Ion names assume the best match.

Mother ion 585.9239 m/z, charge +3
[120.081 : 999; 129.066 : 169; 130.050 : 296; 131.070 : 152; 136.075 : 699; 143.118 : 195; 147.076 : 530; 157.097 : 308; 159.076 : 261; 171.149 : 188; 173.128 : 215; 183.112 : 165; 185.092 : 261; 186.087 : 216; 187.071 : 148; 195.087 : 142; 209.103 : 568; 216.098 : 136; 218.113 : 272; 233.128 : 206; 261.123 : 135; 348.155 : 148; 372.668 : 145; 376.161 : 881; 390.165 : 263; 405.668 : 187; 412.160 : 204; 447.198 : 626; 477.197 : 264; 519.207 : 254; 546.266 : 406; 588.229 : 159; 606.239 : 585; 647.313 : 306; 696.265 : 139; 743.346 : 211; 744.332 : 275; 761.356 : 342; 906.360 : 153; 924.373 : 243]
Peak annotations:
  376.161 y3+ +HGY
  447.198 y4+ +A
  546.266 y5+ +V
  647.313 y6+ +T
  761.356 y7+ +N
  185.092 b2+ +SP
  348.155 b3+ +Y
  477.197 b4+ +E
  606.239 b5+ +E
  924.373 b9+
  743.346 y7-H2O+
  744.332 y7-NH3+
  372.668 y7-NH3++
  588.229 b5-H2O+
  906.360 b9-H2O+
  157.097 a2+
  129.066 internal GA
  186.087 internal AN
  195.087 internal HG
  209.103 internal AH
  216.098 internal NT
  233.128 internal PY-CO
  261.123 internal PY
  390.165 internal PYE
  519.207 internal PYEE
  120.081 immonium F
  136.075 immonium Y
Best candidate: SPYEEFGGGANTVAHGY
Confidence: 99%
Alternatives: -
Modifications: none
Formula: C78H106N20O27
Theoretical neutral mass: 1754.7536 Da
Mass error: -2.1 ppm
Bond coverage: 10 of 16
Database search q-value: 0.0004
Source protein: Uncharacterized protein (AXG93_3102s1480, A0A176W9S1)
Location: 155-171
Species: Marchantia polymorpha
Measured neutral mass: 1754.750 Da
Termini: one end was not made by the enzyme
Order taken from the database: S1-P2, F6-G9, H15-Y17

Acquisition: The sample material stems from Marchantia polymorpha. Proteolysis was carried out with trypsin. The mass spectrometer used was Orbitrap Exploris 480, with HCD as the fragmentation method.